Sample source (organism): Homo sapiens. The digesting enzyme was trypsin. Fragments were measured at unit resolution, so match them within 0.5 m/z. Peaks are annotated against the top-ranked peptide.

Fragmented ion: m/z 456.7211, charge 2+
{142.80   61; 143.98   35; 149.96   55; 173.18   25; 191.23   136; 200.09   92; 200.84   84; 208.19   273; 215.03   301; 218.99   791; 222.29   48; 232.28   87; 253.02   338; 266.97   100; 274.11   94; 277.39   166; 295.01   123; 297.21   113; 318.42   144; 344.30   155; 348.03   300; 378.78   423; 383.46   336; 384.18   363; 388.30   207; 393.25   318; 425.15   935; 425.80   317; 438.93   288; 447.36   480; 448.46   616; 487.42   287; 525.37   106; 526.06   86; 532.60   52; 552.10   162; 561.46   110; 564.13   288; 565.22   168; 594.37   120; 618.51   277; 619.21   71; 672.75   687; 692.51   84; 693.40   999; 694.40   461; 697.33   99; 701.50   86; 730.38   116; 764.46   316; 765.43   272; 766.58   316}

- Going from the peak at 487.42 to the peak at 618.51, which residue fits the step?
  A residue mass of 131.04, that of methionine (M), matches the observed gap of 131.09.

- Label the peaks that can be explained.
  383.46 (y7++); 766.58 (b7); 487.42 (y5); 618.51 (y6); 388.30 (y4); 295.01 (b2); 525.37 (b4); 266.97 (a2)

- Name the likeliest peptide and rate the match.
  M[+15.9949]M[+15.9949]MVLGAK (95%)

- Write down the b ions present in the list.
  b2, b4 and b7.

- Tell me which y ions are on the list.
  y4, y5, y6 and y7.